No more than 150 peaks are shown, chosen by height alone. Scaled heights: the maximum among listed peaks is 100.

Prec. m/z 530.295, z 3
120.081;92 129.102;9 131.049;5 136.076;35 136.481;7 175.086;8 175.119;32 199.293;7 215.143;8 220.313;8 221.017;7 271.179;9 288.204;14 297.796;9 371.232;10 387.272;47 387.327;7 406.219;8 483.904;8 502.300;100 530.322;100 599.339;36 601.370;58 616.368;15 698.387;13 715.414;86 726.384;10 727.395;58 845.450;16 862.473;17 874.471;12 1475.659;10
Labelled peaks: 120.081 = imm F, 175.119 = y1, 271.179 = y2-NH3, 288.204 = y2, 371.232 = b3, 387.272 = y3, 502.300 = y4, 599.339 = b5, 601.370 = y5, 698.387 = y6-NH3, 715.414 = y6, 727.395 = b6, 845.450 = y7-NH3, 862.473 = y7, 874.471 = b7
Candidates:
  KLELDQFNVDVIR [firm]
Monoisotopic mass: 1587.8621 Da
Explained intensity: 70%
Neutral mass: 1587.863 Da
Residues the ladder does not order: K1-E3, L4-D5

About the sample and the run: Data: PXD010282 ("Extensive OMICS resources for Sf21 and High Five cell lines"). The study covers Spodoptera frugiperda and Trichoplusia ni. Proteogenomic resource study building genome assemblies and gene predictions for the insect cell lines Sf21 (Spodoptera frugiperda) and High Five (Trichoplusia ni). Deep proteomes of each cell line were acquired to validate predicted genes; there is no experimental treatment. Conditions of this sample: strain: High Five; material: cells; extract: tryptic peptides, high pH reversed-phase prefractionated; method: MaxQuant Andromeda peak list, HCD FTMS. Digestion enzyme: trypsin. Charge deconvolution was applied to those fragments whose charge was readable.